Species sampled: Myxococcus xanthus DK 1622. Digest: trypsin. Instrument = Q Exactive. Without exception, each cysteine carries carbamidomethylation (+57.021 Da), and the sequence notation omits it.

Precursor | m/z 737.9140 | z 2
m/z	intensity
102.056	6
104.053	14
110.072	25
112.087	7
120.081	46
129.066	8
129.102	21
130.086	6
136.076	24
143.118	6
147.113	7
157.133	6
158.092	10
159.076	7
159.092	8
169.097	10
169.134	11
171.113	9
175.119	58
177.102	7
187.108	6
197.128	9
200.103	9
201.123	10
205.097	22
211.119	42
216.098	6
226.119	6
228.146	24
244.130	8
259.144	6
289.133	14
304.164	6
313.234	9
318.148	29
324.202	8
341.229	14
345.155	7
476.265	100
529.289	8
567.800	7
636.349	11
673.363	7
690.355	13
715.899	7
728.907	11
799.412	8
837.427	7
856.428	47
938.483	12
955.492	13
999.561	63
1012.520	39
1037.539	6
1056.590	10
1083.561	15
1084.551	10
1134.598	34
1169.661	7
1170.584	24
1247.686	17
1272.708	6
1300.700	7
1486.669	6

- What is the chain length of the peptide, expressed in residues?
  13 amino acid residues.

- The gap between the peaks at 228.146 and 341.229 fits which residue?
  The gap amounts to 113.083; the matching residue is leucine or isoleucine (L/I) at residue mass 113.084.

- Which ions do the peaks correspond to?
  y1 +R 175.119
y4 +GLM 476.265
y6 +VD 690.355
y7 +F 837.427
y8 +T 938.483
y9 +V 1037.539
y10 +P 1134.598
y10^2+ 567.800
y11 +L 1247.686
b2 +AR 228.146
b3 +L 341.229
b9 999.561
b10 +G 1056.590
b11 +L 1169.661
b12 +M 1300.700
y1-NH3 158.092
y2-NH3 289.133
b2-NH3 211.119
b3-NH3 324.202
a3 313.234
a12 1272.708
prec-H2O^2+ 728.907
internal GL-CO 143.118
internal PV-CO 169.134
internal GL 171.113
internal PV 197.128
internal VT 201.123
Imm-M 104.053
Imm-R-NH3 112.087
Imm-F 120.081

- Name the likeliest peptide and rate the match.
  ARLPVTFVDGLMR
Certainty: almost certain
Runners-up: none
Probably co-isolated: FGVSAGVGYSFGAVR [z=2] - b2 205.097, b3 304.164, y6 636.349, y7 799.412, y8 856.428, y9 955.492, y10 1012.520, y11 1083.561, y12 1170.584